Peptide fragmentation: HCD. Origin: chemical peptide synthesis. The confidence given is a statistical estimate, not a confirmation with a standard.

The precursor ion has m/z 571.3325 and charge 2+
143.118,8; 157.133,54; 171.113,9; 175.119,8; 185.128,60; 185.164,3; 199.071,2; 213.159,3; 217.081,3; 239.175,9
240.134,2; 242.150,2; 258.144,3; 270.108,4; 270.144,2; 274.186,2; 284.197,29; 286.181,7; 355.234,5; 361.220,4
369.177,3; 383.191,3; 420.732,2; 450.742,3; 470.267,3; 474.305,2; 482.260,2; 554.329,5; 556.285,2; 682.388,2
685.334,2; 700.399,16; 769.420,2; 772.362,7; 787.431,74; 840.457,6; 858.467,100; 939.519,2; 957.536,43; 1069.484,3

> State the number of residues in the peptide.
Its length is 11 residues.

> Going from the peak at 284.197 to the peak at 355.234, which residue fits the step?
Subtraction gives 71.037, which matches the residue mass of alanine (A) (71.037).

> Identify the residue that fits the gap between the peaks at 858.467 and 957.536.
The residue matching the gap of 99.069 is valine (V), residue mass 99.068.

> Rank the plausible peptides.
ALVASEPLSVR (confidence 99%)

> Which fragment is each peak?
{"internal VA-CO": 143.118, "a2": 157.133, "internal VA": 171.113, "y1": 175.119, "b2": 185.128, "internal LV-CO": 185.164, "internal SE-H2O": 199.071, "internal LV": 213.159, "internal SE": 217.081, "internal VAS-H2O": 240.134, "internal VAS": 258.144, "y2": 274.186, "b3": 284.197, "y5^2": 286.181, "b4": 355.234, "y3": 361.220, "y8-H2O^2": 420.732, "y9-H2O^2": 470.267, "y4": 474.305, "y5-NH3": 554.329, "y6-H2O": 682.388, "y6": 700.399, "y7-H2O": 769.420, "y7": 787.431, "y8-H2O": 840.457, "y8": 858.467, "y9-H2O": 939.519, "y9": 957.536}

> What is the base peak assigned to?
m/z: 858.467 | Ion: y8 | Description: the last 8 residues (ASEPLSVR), charge 1+

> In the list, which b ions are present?
b2, b3 and b4.

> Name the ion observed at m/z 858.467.
The signal at m/z 858.467 is annotated y8: the last 8 residues (ASEPLSVR), charge 1+.

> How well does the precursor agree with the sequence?
Theoretical m/z = 571.3324, thus error = +0.2 ppm.